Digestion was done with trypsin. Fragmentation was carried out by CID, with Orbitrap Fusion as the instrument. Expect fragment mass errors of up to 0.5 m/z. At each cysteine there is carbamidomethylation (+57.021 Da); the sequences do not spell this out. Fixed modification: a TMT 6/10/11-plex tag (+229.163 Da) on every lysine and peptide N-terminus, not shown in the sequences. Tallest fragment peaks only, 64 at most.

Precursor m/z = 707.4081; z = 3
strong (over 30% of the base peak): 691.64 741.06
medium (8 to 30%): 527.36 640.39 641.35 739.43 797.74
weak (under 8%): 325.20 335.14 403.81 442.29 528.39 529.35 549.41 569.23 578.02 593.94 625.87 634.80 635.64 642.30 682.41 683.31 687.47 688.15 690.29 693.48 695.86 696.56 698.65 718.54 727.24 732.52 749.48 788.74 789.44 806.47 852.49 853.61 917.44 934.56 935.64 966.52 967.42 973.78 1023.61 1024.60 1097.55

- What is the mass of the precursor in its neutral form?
  2119.202 Da, i.e. (m/z − 1.00728) × 3.

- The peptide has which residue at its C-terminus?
  The residue is arginine (R).

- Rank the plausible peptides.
  VLSYGGQYGNLVLPAALR (0.99)

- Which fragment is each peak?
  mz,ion
442.29,b2
527.36,y5
528.39,y5 M+1
578.02,b9++
593.94,y11++
634.80,b10++
640.39,y6
641.35,y6 M+1
682.41,b11-H2O++
691.64,b11++
739.43,y7
741.06,b12++
797.74,b13++
852.49,y8
853.61,y8 M+1
934.56,b7
935.64,b7 M+1
1023.61,y10